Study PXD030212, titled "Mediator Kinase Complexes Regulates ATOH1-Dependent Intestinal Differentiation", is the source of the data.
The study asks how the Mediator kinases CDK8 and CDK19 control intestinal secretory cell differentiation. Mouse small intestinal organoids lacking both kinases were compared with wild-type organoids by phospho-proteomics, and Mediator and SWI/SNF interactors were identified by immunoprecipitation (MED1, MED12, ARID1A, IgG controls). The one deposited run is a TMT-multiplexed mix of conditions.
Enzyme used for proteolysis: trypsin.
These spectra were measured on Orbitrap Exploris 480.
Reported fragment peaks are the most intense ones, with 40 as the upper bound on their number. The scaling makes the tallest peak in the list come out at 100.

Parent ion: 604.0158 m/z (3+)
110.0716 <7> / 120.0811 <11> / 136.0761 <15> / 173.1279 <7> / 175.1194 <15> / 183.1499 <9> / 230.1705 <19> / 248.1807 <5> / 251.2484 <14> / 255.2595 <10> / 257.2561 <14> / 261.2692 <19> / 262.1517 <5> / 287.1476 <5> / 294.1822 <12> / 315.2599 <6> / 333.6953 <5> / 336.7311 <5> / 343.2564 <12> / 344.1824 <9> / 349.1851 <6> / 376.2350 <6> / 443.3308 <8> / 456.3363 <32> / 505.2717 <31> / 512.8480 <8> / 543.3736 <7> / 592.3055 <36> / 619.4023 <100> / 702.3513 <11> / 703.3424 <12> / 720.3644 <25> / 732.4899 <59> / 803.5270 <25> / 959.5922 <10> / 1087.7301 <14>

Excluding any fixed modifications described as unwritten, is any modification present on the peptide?
Yes; a TMT 6/10/11-plex tag on the N-terminus.

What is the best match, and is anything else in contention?
(+229.16)-LIYRASTLASGVSSR
Conf.: 99%

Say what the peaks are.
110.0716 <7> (unassigned) / 120.0811 <11> (unassigned) / 136.0761 <15> (imm(Y)) / 173.1279 <7> (unassigned) / 175.1194 <15> (y1+) / 183.1499 <9> (unassigned) / 230.1705 <19> (whole tag) / 248.1807 <5> (unassigned) / 251.2484 <14> (unassigned) / 255.2595 <10> (unassigned) / 257.2561 <14> (unassigned) / 261.2692 <19> (unassigned) / 262.1517 <5> (y2+) / 287.1476 <5> (unassigned) / 294.1822 <12> (unassigned) / 315.2599 <6> (a1+) / 333.6953 <5> (unassigned) / 336.7311 <5> (unassigned) / 343.2564 <12> (b1+) / 344.1824 <9> (unassigned) / 349.1851 <6> (y3+) / 376.2350 <6> (unassigned) / 443.3308 <8> (unassigned) / 456.3363 <32> (b2+) / 505.2717 <31> (y5+) / 512.8480 <8> (unassigned) / 543.3736 <7> (unassigned) / 592.3055 <36> (y6+) / 619.4023 <100> (b3+) / 702.3513 <11> (unassigned) / 703.3424 <12> (unassigned) / 720.3644 <25> (unassigned) / 732.4899 <59> (unassigned) / 803.5270 <25> (unassigned) / 959.5922 <10> (unassigned) / 1087.7301 <14> (unassigned)

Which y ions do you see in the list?
y1, y2, y3, y5 and y6.

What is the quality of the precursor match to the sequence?
Calculated m/z 604.0177 implies an error of -3.1 ppm.